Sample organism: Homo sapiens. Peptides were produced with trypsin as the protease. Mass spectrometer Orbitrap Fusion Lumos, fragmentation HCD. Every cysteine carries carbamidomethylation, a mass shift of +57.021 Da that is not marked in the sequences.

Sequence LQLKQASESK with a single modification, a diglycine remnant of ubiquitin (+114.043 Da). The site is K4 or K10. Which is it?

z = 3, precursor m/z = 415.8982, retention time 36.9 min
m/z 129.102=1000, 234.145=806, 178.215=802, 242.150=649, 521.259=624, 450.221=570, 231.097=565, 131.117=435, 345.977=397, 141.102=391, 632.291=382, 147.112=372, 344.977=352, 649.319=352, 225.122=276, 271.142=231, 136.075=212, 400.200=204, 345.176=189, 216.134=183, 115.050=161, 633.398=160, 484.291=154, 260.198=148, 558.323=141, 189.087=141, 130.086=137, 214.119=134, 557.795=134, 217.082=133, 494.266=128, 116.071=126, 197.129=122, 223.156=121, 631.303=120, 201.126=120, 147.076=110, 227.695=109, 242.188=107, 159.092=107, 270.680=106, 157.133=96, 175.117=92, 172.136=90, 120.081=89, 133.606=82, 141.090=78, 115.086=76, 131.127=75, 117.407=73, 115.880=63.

The site is K4, and the peptide is written LQLK(gg)QASESK. ion(s): y(2) at 234.145, y(4) at 450.221 and y(5) at 521.259 | fits: K4 | does not fit: K10.

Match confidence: 99%
Fragment assignments: y(1) 147.112 | y(2) 234.145 | y(4) 450.221 | y(5) 521.259 | y(6) 649.319 | b(2) 242.150 | y(1)-18 129.102 | y(1)-17 130.086 | y(2)-18 216.134 | y(3)-18 345.176 | y(6)-18 631.303 | y(6)-17 632.291 | y(8)-17^2 494.266 | y(9)-18^2 557.795 | b(2)-17 225.122 | QLK(gg) internal 484.291